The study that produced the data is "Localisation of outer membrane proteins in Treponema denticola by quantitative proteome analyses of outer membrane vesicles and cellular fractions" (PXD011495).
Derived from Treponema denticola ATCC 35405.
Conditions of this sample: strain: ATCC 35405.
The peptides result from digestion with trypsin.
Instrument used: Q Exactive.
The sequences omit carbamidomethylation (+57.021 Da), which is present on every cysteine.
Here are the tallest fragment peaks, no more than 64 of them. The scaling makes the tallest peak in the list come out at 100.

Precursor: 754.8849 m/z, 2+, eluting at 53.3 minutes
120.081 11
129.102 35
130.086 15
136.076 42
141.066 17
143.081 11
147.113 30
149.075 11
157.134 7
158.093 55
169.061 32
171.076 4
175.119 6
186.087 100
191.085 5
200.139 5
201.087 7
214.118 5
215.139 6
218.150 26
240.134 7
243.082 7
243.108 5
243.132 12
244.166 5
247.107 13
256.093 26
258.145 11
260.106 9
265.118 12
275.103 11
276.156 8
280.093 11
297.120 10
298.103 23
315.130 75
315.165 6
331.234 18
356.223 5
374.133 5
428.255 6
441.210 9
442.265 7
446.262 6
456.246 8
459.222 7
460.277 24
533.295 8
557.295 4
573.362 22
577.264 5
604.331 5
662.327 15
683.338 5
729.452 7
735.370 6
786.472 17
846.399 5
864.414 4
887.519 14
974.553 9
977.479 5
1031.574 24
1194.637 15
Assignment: NAEYGSTGGVIEIAK
Confidence in the match: secure, 99%
Mods: none; Elemental formula: C65H105N17O24; Calculated mass: 1507.7518 Da; Bonds covered: 12 of 14; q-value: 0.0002; Protein: Phosphatase/nucleotidase (TDE_0870, Q73PC9); Species: Treponema denticola; Neutral mass: 1507.755 Da; Residues whose order the peaks leave open: N1-A2, G9-V10
Ion assignments: 129.102 -> y1-H2O; 130.086 -> y1-NH3; 136.076 -> immonium Y; 147.113 -> y1; 158.093 -> a2; 169.061 -> b2-NH3; 186.087 -> b2; 200.139 -> y2-H2O; 201.087 -> internal AE; 214.118 -> internal GGV; 215.139 -> internal IE-CO; 218.150 -> y2; 243.132 -> internal IE; 297.120 -> b3-H2O; 298.103 -> b3-NH3; 315.130 -> b3; 315.165 -> internal TGGV; 331.234 -> y3; 356.223 -> y7-H2O^2+; 442.265 -> y4-H2O; 460.277 -> y4; 573.362 -> y5; 729.452 -> y7; 786.472 -> y8; 887.519 -> y9; 974.553 -> y10; 1031.574 -> y11; 1194.637 -> y12